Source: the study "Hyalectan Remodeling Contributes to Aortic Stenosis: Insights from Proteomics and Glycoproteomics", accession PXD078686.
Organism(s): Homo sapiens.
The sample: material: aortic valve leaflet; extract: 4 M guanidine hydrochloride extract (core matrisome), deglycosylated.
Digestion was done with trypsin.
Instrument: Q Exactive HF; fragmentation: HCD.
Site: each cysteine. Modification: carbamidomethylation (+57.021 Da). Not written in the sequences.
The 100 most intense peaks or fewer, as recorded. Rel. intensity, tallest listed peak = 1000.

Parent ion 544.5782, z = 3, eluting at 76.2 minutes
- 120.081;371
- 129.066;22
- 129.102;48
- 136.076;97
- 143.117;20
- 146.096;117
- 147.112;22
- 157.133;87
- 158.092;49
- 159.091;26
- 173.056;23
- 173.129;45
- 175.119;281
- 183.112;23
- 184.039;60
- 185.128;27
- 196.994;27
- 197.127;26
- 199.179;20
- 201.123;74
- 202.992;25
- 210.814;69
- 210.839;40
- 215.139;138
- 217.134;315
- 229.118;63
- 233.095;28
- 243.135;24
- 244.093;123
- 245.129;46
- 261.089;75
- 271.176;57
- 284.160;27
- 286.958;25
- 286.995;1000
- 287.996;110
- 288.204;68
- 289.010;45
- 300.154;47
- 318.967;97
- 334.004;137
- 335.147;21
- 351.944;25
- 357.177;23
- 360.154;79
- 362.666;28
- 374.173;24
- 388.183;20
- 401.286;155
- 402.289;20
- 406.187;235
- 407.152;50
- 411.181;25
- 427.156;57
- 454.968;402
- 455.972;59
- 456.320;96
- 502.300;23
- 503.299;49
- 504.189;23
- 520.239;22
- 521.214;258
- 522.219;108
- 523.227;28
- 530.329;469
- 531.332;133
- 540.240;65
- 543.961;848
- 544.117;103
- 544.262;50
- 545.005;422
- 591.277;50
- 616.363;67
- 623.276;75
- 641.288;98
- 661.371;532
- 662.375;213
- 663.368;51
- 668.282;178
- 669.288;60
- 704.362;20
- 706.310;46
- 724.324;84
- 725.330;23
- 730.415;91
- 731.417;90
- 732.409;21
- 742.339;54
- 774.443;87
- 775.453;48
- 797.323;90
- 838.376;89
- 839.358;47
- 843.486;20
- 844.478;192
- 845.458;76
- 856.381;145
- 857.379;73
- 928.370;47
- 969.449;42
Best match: ALDQYLMEFN[+0.9840]ACR
Chance of being right: 99%
Modifications: deamidation on N10 | Mass error: +0.5 ppm | Share of listed intensity explained: 20% | Bond coverage: 10 of 12 | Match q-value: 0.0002 | From protein: Complement component C8 alpha chain (C8A, P07357) | Order not shown by the fragments: A1-L2, Q4-Y5
Annotation:
* 175.119 = y1
* 335.147 = y2
* 406.187 = y3
* 521.214 = y4
* 668.282 = y5
* 797.323 = y6
* 928.370 = y7
* 185.128 = b2
* 300.154 = b3
* 591.277 = b5
* 704.362 = b6
* 158.092 = y1-NH3
* 504.189 = y4-NH3
* 157.133 = a2
* 357.177 = int(LDQ)
* 374.173 = int(LME)
* 520.239 = int(LDQY)
* 120.081 = Imm-F
* 136.076 = Imm-Y
* 522.219 = y4 isotope
* 523.227 = y4 2nd isotope
* 669.288 = y5 isotope